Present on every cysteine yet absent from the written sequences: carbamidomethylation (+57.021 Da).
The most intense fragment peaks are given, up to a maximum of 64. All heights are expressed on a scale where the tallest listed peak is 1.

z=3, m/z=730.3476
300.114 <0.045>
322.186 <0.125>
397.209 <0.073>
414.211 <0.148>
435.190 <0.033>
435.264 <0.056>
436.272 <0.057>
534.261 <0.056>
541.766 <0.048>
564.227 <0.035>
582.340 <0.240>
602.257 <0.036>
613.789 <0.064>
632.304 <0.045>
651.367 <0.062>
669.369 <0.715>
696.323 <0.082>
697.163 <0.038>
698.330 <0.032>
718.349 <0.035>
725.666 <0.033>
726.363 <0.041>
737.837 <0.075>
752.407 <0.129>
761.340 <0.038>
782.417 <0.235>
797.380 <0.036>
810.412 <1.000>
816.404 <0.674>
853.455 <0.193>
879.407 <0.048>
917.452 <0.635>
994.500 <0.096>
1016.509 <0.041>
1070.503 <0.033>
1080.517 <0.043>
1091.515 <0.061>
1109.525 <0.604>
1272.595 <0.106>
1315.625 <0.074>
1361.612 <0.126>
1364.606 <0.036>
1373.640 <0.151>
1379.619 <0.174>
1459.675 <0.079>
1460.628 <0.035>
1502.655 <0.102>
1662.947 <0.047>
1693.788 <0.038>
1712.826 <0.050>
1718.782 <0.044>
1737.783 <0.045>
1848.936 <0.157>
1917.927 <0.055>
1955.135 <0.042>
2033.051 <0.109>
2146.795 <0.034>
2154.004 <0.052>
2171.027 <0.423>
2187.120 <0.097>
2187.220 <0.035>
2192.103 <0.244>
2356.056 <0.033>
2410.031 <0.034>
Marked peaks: 322.186 [y2]; 397.209 [int. PEGL]; 414.211 [b3]; 435.264 [y3]; 564.227 [int. PSDYT]; 582.340 [y4]; 651.367 [y5-18]; 669.369 [y5]; 752.407 [y6-64]; 782.417 [a7]; 810.412 [b7]; 816.404 [y6]; 853.455 [y7-64]; 879.407 [y15-18^2+]; 917.452 [y7]; 994.500 [b9]; 1080.517 [y8]; 1091.515 [b10-18]; 1109.525 [b10]; 1272.595 [b11]; 1315.625 [y11-64]; 1361.612 [y11-18]; 1373.640 [b12]; 1379.619 [y11]; 1502.655 [b13-18]
Call: YLHPEGLPSDYTM[Oxidation]SFLFR
Confidence: 0.99
Other contenders: none in contention
Modified residues: oxidation on M13
Monoisotopic mass: 2188.0299 Da
Mass error: -4.1 ppm
Explained intensity: 70%
Bond coverage: 10 of 17
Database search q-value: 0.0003
From protein: Collagen alpha-1(XIV) chain (Col14a1, Q80X19)
Residues: 1277-1294
Measured neutral mass: 2188.021 Da

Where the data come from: Taxon: Mus musculus. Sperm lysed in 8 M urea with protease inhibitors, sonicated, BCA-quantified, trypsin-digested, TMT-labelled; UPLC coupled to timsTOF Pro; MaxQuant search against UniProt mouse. The sample: material: sperm from caudal epididymis; time: 8 weeks old; multiplexed genotypes: Tmem232 knockout and wild type. The protease used was trypsin. Run on timsTOF Pro. These are deconvoluted peaks, so an ion of higher charge, the precursor included, can appear at its 1+ m/z.